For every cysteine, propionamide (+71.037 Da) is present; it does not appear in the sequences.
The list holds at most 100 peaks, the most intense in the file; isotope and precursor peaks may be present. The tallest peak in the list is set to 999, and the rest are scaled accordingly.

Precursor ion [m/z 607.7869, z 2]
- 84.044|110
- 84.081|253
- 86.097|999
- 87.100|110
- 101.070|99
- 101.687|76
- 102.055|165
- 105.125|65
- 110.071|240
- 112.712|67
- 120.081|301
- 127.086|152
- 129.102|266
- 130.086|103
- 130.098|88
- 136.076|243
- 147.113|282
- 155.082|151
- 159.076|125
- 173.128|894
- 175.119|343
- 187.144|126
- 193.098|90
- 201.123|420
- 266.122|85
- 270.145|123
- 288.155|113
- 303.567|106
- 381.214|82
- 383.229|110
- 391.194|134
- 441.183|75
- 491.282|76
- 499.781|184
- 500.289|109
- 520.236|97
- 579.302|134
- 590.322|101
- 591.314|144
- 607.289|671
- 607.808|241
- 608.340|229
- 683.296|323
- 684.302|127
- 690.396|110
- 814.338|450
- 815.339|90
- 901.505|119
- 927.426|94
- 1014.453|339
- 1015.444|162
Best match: SLSLMYESER
Confidence in the match: firm, 99%
Mods: none
Formula: C51H83N13O19S
Error: -4.6 ppm
Backbone bonds with an ion: 7 of 9
Observed mass: 1213.559 Da
Fragment matches: {"175.119": "y1", "391.194": "y3", "520.236": "y4", "683.296": "y5", "814.338": "y6", "927.426": "y7", "1014.453": "y8", "201.123": "b2", "288.155": "b3", "270.145": "b3-H2O", "383.229": "b4-H2O", "173.128": "a2", "84.044": "imm. E-H2O", "86.097": "imm. L/I", "102.055": "imm. E", "136.076": "imm. Y", "87.100": "imm. L/I M+1", "684.302": "y5 M+1", "815.339": "y6 M+1"}

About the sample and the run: The sample is from Bos taurus. Conditions of this sample: strain: German Holstein; material: kidney cortex and medulla; medium: total mixed ration, 15% crude protein. Proteins were subjected to digestion with trypsin. Note that the instrument was Q Exactive HF.